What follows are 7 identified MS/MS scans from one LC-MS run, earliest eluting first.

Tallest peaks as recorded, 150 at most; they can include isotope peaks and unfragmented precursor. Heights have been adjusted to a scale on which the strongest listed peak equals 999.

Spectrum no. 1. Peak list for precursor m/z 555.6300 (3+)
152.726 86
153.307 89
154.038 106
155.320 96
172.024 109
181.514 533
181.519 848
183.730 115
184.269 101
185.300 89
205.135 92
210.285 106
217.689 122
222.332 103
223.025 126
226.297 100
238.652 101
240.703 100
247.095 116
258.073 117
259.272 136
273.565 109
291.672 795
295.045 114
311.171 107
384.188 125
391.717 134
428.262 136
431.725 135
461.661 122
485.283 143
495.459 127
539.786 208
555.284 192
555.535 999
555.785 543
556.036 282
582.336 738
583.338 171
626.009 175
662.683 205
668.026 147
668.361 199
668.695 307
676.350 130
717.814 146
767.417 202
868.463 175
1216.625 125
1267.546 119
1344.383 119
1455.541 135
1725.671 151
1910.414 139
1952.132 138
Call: AGSITNPGVTGGAPGGVPR (0.90)
Mods: none
Bond coverage: 5 of 18
Peaks accounted for: 291.672 -> y6^2+, 311.171 -> b4-H2O, 428.262 -> y4, 485.283 -> y5, 582.336 -> y6, 583.338 -> y6 iso1, 767.417 -> y9, 868.463 -> y10

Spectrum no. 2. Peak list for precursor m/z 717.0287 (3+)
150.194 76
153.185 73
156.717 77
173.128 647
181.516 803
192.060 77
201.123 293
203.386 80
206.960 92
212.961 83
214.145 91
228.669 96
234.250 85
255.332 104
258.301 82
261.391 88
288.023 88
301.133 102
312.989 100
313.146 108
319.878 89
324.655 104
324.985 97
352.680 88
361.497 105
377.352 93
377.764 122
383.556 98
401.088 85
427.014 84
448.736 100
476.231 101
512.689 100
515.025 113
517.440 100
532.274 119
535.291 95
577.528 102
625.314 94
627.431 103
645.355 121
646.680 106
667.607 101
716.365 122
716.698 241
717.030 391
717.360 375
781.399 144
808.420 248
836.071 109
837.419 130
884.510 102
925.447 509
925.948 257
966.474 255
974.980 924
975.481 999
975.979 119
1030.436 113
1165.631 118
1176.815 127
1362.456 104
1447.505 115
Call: TVVC(cam)QRPSLGENYLGQEAK (0.90)
Mods: carbamidomethylation on C4
Bond coverage: 7 of 18
Peaks accounted for: 173.128 -> a2, 201.123 -> b2, 532.274 -> y5, 645.355 -> y6, 717.030 -> parent^3+, 717.360 -> parent^3+ iso1, 781.399 -> y14^2+, 808.420 -> y7, 925.447 -> y16^2+, 925.948 -> y16^2+ iso1, 966.474 -> b17^2+, 974.980 -> y17^2+, 975.481 -> y17^2+ iso1, 975.979 -> y17^2+ iso2

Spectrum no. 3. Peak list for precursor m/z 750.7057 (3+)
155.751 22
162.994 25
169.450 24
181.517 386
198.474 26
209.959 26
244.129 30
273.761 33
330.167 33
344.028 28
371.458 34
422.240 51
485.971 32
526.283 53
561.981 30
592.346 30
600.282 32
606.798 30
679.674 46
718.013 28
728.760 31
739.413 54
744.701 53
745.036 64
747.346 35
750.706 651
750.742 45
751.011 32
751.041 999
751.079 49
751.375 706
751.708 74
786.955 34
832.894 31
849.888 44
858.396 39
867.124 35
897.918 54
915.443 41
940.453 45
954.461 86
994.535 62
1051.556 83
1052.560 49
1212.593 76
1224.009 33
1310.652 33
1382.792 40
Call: VDKLMTHDVC(cam)GPGTFGIFQK (0.90)
Mods: carbamidomethylation on C10
Bond coverage: 9 of 19
Peaks accounted for: 422.240 -> y3, 526.283 -> y10^2+, 592.346 -> y5, 600.282 -> b10^2+, 739.413 -> y6, 744.701 -> parent-H2O^3+, 745.036 -> parent-H2O^3+ iso1, 747.346 -> b14-H2O^2+, 750.706 -> parent^3+, 751.041 -> parent^3+ iso1, 751.375 -> parent^3+ iso2, 751.708 -> parent^3+ iso3, 849.888 -> b16-NH3^2+, 858.396 -> b16^2+, 897.918 -> y16^2+, 940.453 -> b8, 954.461 -> y17^2+, 994.535 -> y9, 1051.556 -> y10, 1052.560 -> y10 iso1, 1310.652 -> y12

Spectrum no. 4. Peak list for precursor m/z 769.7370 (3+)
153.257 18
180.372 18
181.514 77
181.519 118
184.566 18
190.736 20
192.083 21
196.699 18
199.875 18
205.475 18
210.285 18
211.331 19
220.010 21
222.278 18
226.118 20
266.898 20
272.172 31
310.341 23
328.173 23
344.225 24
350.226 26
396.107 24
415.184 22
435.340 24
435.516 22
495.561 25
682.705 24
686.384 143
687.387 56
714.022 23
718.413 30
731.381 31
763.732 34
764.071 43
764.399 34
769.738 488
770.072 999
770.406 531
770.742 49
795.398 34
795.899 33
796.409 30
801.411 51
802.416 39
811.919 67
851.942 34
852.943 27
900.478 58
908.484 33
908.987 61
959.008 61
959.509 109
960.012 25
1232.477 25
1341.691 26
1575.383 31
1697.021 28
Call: FDKTLLENNGFKVDPEVVSR (0.90)
Mods: none
Bond coverage: 7 of 19
Peaks accounted for: 686.384 -> y6, 687.387 -> y6 iso1, 718.413 -> b6, 763.732 -> parent-H2O^3+, 764.071 -> parent-H2O^3+ iso1, 764.399 -> parent-H2O^3+ iso2, 769.738 -> parent^3+, 770.072 -> parent^3+ iso1, 770.406 -> parent^3+ iso2, 770.742 -> parent^3+ iso3, 795.398 -> y14^2+, 795.899 -> y14^2+ iso1, 801.411 -> y7, 802.416 -> y7 iso1, 851.942 -> y15^2+, 900.478 -> y8, 908.484 -> y16^2+, 908.987 -> y16^2+ iso1, 959.008 -> y17^2+, 959.509 -> y17^2+ iso1, 960.012 -> y17^2+ iso2

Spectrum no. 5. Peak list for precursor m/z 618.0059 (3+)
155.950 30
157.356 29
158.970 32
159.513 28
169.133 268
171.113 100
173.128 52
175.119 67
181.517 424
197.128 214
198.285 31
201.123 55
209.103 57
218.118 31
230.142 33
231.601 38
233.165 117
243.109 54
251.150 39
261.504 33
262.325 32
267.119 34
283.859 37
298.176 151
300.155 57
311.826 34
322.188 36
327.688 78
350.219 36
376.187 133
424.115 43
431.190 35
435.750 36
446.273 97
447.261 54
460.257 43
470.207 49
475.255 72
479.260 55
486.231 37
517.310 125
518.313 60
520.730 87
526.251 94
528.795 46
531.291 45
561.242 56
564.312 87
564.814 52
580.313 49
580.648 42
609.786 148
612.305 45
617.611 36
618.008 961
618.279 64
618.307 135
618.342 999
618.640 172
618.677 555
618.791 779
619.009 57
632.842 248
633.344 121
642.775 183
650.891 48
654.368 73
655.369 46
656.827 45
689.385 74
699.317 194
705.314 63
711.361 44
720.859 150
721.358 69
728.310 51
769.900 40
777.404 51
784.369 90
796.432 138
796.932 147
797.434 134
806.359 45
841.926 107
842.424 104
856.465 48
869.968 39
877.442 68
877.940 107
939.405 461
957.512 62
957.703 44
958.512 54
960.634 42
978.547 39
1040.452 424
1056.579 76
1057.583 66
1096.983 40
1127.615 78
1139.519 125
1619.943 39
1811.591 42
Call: LFDVIHAVTTTHAAISR (0.99)
Mods: none
Bond coverage: 13 of 16
Peaks accounted for: 175.119 -> y1, 233.165 -> a2, 322.188 -> int(IHA), 327.688 -> y6^2+, 350.219 -> int(VIH), 376.187 -> b3, 446.273 -> y4, 447.261 -> a4, 475.255 -> b4, 479.260 -> y9^2+, 517.310 -> y5, 518.313 -> y5 iso1, 528.795 -> y10^2+, 531.291 -> y15^3+, 564.312 -> y11^2+, 564.814 -> y11^2+ iso1, 580.313 -> y16^3+, 580.648 -> y16^3+ iso1, 618.008 -> parent^3+, 618.342 -> parent^3+ iso1, 618.677 -> parent^3+ iso2, 619.009 -> parent^3+ iso3, 632.842 -> y12^2+, 633.344 -> y12^2+ iso1, 654.368 -> y6, 655.369 -> y6 iso1, 689.385 -> y13^2+, 796.432 -> b7, 797.434 -> b7 iso1, 856.465 -> y8, 869.968 -> y16^2+, 957.512 -> y9, 958.512 -> y9 iso1, 978.547 -> b9-H2O, 1056.579 -> y10, 1057.583 -> y10 iso1, 1127.615 -> y11

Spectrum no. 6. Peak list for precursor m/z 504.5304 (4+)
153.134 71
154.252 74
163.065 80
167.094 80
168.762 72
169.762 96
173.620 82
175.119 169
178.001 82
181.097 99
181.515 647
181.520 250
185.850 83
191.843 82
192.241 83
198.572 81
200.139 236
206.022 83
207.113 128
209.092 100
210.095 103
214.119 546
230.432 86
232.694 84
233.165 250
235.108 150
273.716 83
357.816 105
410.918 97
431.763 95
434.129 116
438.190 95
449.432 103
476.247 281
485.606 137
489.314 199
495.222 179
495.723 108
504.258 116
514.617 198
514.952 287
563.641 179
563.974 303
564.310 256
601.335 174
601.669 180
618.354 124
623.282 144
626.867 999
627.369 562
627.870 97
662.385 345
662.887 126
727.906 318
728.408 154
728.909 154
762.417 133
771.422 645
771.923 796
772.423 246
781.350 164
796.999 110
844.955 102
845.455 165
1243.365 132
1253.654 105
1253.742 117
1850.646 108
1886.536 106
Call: GGVLFSMAPWRNPLSVKR (0.90)
Mods: none
Bond coverage: 8 of 17
Peaks accounted for: 175.119 -> y1, 214.119 -> b3, 485.606 -> y12^3+, 489.314 -> y4, 514.617 -> y13^3+, 514.952 -> y13^3+ iso1, 563.641 -> y14^3+, 563.974 -> y14^3+ iso1, 564.310 -> y14^3+ iso2, 601.335 -> y15^3+, 601.669 -> y15^3+ iso1, 618.354 -> y10-NH3^2+, 626.867 -> y10^2+, 627.369 -> y10^2+ iso1, 627.870 -> y10^2+ iso2, 662.385 -> y11^2+, 662.887 -> y11^2+ iso1, 727.906 -> y12^2+, 728.408 -> y12^2+ iso1, 728.909 -> y12^2+ iso2, 762.417 -> y13-H2O^2+, 771.422 -> y13^2+, 771.923 -> y13^2+ iso1, 772.423 -> y13^2+ iso2, 844.955 -> y14^2+, 845.455 -> y14^2+ iso1

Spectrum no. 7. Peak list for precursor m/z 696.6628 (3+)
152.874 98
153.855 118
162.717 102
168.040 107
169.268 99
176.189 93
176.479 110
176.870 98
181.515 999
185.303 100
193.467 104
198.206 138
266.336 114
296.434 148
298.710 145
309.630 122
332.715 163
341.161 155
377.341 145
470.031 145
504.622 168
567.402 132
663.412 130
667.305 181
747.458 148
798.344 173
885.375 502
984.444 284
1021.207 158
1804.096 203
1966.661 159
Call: EVADYWLQVVSMNDYQK (0.90)
Mods: none
Bond coverage: 4 of 16
Peaks accounted for: 667.305 -> y5, 798.344 -> y6, 885.375 -> y7, 984.444 -> y8

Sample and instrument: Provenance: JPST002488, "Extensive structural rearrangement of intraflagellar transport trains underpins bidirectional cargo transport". Organism(s): Chlamydomonas reinhardtii. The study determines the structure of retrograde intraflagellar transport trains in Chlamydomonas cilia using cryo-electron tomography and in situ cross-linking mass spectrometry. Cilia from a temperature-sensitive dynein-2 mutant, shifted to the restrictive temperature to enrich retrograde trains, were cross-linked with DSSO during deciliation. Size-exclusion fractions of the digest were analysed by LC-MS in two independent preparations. Experimental condition: strain: CC-4422 (dhc1b-3, mt+); genotype: dhc1b-3 temperature-sensitive dynein-2 heavy chain mutant; material: cilia; treatment: 34 °C for 10 hours, in situ DSSO cross-linking; medium: Tris-acetate-phosphate (TAP); extract: DSSO cross-linked peptides, size exclusion chromatography fraction; fraction: SEC C4. The protein sample was treated with trypsin for digestion. Mass spectrometer used: Orbitrap Eclipse.